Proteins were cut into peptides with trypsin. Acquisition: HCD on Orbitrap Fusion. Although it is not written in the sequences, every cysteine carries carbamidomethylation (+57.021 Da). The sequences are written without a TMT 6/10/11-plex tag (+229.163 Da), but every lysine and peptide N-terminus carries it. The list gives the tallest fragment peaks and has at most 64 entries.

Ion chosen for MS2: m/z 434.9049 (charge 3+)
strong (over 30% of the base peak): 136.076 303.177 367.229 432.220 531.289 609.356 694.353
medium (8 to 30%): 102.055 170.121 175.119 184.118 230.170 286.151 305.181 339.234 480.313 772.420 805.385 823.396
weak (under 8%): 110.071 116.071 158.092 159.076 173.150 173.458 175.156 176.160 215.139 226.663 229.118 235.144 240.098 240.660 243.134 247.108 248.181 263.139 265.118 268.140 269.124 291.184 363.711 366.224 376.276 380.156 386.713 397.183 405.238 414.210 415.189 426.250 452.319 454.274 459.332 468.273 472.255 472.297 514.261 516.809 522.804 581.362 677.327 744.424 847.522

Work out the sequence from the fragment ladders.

Precursor m/z 434.9049 at 3+ works out to 1301.693 Da neutral mass.

The y series is read from the C-terminus and starts from water plus a proton (19.018):
y1 175.119: +156.101 = R
y2 303.177: +128.058 = Q
y3 432.220: +129.043 = E
y4 531.289: +99.069 = V
y5 694.353: +163.064 = Y
y6 823.396: +129.043 = E
Gap from the last y ion to MH+: 479.30 = possibly H + L/I, after taking off the terminal +229.16

From the N-terminus, the b series, with one proton (1.007) as its origin:
b1 367.229: +366.222 = H with the terminal +229.16
b2 480.313: +113.084 = L/I
b3 609.356: +129.043 = E
b4 772.420: +163.064 = Y

The peptide assignment is HLEYVEQR, for which the calculated mass is 1301.693 Da. The steps do not tell L from I, so the letters chosen there are not shown by the ladders.

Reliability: 0.99
Annotation:
| m/z | ion |
|---|---|
| 102.055 | Imm-E |
| 110.071 | Imm-H |
| 136.076 | Imm-Y |
| 158.092 | y1-17 |
| 175.119 | y1 |
| 184.118 | b1^2 |
| 215.139 | int(LE-28) |
| 229.118 | int(VE) |
| 230.170 | whole tag |
| 235.144 | int(YV-28) |
| 240.660 | b2^2 |
| 243.134 | int(LE) |
| 263.139 | int(YV) |
| 286.151 | y2-17 |
| 303.177 | y2 |
| 305.181 | b3^2 |
| 339.234 | a1 |
| 367.229 | b1 |
| 386.713 | b4^2 |
| 414.210 | y3-18 |
| 415.189 | y3-17 |
| 432.220 | y3 |
| 452.319 | a2 |
| 480.313 | b2 |
| 514.261 | y4-17 |
| 531.289 | y4 |
| 581.362 | a3 |
| 609.356 | b3 |
| 677.327 | y5-17 |
| 694.353 | y5 |
| 744.424 | a4 |
| 772.420 | b4 |
| 805.385 | y6-18 |
| 823.396 | y6 |